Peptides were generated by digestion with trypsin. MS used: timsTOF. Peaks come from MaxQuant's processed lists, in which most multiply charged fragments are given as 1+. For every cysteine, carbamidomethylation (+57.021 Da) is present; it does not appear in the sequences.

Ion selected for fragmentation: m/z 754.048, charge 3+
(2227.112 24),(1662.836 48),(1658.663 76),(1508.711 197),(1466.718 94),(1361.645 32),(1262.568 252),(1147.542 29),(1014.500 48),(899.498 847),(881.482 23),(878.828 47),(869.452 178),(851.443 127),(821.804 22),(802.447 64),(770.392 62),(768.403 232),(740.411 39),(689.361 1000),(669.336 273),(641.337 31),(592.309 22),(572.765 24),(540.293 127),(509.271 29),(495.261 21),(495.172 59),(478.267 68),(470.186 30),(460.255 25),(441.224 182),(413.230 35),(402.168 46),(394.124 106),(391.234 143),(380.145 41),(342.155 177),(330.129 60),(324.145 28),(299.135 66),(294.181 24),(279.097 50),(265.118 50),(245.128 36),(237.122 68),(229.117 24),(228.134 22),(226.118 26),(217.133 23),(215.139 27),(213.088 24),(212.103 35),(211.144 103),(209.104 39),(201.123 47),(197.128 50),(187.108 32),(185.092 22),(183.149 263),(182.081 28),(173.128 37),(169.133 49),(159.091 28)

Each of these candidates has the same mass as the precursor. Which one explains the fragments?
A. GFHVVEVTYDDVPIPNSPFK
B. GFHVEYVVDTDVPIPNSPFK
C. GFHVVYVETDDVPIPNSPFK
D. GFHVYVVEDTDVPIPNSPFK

Candidate A: GFHVVEVTYDDVPIPNSPFK.

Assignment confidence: very high, 99%
Annotation:
294.181	y2 +FK
391.234	y3 +P
478.267	y4 +S
592.309	y5 +N
689.361	y6 +P
802.447	y7 +I
899.498	y8 +P
342.155	b3 +GFH
441.224	b4 +V
540.293	b5 +V
669.336	b6 +E
768.403	b7 +V
869.452	b8 +T
1147.542	b10 +YD
1262.568	b11 +D
1361.645	b12 +V
460.255	y4-H2O
881.482	y8-H2O
324.145	b3-H2O
851.443	b8-H2O
1014.500	b9-H2O
413.230	a4
641.337	a6
740.411	a7
169.133	int. VP-CO
173.128	int. VT-CO
183.149	int. PI-CO
185.092	int. SP
197.128	int. VP
201.123	int. VT
211.144	int. PI
212.103	int. PN
217.133	int. PF-CO
229.117	int. VE
237.122	int. TY-CO
245.128	int. PF
265.118	int. TY
279.097	int. YD
299.135	int. PNS
330.129	int. DDV
380.145	int. TYD
394.124	int. YDD
495.172	int. TYDD
509.271	int. PIPNS